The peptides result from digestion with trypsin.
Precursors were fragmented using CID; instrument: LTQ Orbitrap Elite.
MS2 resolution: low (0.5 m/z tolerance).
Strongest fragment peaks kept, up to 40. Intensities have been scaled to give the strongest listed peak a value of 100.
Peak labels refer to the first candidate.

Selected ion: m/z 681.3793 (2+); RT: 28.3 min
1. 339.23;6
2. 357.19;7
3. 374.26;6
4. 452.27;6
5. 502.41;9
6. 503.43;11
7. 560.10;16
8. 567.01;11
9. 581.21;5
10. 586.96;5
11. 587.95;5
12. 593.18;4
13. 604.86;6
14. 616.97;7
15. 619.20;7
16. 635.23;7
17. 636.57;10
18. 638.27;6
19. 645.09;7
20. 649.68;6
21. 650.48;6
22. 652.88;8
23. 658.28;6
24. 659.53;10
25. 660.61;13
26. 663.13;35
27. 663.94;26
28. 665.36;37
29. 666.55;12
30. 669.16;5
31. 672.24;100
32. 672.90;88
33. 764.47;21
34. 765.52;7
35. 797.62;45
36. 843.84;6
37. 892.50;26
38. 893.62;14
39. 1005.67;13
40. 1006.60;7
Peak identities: 374.26 = y3 +QAR, 502.41 = y4 +K, 665.36 = y5 +Y, 764.47 = y6 +V, 892.50 = y7 +Q, 1005.67 = y8 +L, 503.43 = y8^2+, 560.10 = y9^2+ +L, 616.97 = y10^2+ +N, 339.23 = b3-H2O, 452.27 = b4-H2O, 581.21 = b5-NH3, 672.24 = p-H2O^2+, 666.55 = y5 isotope, 765.52 = y6 isotope, 893.62 = y7 isotope, 1006.60 = y8 isotope
Leading candidate: ENLLQVYKQAR 0.99
Mods: none | Theoretical neutral mass: 1360.7463 Da | Mass error: -1.7 ppm | Explained intensity: 48% | Backbone bonds with an ion: 8 of 10 | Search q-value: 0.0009